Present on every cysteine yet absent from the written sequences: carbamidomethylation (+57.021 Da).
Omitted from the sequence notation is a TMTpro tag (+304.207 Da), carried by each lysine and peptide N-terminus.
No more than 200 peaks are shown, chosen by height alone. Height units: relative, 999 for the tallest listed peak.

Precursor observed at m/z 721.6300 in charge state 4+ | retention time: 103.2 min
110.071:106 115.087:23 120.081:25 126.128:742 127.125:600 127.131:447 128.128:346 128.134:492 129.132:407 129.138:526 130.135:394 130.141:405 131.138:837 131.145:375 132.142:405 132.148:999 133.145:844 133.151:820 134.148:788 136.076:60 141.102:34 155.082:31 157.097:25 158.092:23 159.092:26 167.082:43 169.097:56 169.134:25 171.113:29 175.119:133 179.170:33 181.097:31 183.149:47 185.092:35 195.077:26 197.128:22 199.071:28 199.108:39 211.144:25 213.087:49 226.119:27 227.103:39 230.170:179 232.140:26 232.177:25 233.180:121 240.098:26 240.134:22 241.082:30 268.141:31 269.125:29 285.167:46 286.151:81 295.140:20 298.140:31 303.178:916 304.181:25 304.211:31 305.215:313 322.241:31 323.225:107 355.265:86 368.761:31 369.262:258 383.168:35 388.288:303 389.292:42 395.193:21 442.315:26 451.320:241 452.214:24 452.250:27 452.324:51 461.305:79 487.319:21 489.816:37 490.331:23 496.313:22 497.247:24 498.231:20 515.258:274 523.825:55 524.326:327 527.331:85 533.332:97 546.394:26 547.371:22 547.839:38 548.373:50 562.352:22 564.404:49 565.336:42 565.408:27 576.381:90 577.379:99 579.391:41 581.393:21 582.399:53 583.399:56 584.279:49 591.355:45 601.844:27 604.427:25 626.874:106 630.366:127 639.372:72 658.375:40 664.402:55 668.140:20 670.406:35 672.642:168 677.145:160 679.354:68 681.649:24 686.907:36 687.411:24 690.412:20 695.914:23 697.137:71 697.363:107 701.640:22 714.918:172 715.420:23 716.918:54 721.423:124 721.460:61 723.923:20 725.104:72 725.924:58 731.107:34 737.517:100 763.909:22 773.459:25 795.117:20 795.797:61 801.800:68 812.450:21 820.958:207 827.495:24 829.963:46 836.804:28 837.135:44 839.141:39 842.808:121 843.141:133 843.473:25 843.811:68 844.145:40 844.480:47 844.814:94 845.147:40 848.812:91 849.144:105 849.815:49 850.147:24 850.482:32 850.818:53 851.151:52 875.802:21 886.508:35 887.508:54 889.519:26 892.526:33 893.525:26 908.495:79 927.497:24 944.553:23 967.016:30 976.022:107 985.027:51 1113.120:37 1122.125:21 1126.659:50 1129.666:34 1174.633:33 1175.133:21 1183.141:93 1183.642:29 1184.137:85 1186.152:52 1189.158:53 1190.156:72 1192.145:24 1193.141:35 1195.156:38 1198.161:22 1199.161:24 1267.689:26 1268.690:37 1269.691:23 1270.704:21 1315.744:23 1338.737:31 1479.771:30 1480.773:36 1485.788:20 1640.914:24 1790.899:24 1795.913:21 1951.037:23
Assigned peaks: 175.119 is y(1) +R, 303.178 is y(2) +Q, 515.258 is y(4) +PD, 763.909 is y(9)(2+), 737.517 is b(1) +K, 369.262 is b(1)(2+), 461.305 is b(3)(2+) +PS, 489.816 is b(4)(2+) +G, 679.354 is b(7)(2+) +S[+79.9663]PD, 158.092 is y(1)-NH3, 285.167 is y(2)-H2O, 286.151 is y(2)-NH3, 497.247 is y(4)-H2O, 498.231 is y(4)-NH3, 584.279 is y(5)-H3PO4, 697.363 is y(6)-H3PO4, 1129.666 is y(7)-H3PO4, 565.336 is y(7)-H3PO4(2+), 1315.744 is y(8)-H3PO4, 658.375 is y(8)-H3PO4(2+), 714.918 is y(9)-H3PO4(2+), 1640.914 is y(11)-H3PO4, 820.958 is y(11)-H3PO4(2+), 524.326 is b(5)-H3PO4(2+), 630.366 is b(7)-H3PO4(2+), 686.907 is b(8)-H3PO4(2+), 697.137 is precursor-H3PO4(4+), 944.553 is internal PDLWK, 159.092 is imm. W, 305.215 is cleaved tag, 126.128 is reporter ion, 127.125 is reporter ion, 127.131 is reporter ion, 128.128 is reporter ion, 128.134 is reporter ion, 129.132 is reporter ion, 129.138 is reporter ion, 130.135 is reporter ion, 130.141 is reporter ion, 131.138 is reporter ion, 131.145 is reporter ion, 132.142 is reporter ion, 132.148 is reporter ion, 133.145 is reporter ion, 133.151 is reporter ion, 134.148 is reporter ion, 304.181 is y(2) isotope, 687.411 is b(8)-H3PO4(2+) isotope, 715.420 is y(9)-H3PO4(2+) isotope
Peptide candidates:
* KPSGS[+79.9663]PDLWKLS[+79.9663]PDQR (high, 99%)
Theoretical neutral mass: 2882.4914 Da; Explained intensity: 64%; Bond coverage: 7 of 15; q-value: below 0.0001; Organism: Homo sapiens

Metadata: Sample origin: Homo sapiens. Peptides were produced with trypsin as the protease. Precursors were fragmented using HCD; instrument: Orbitrap Fusion Lumos.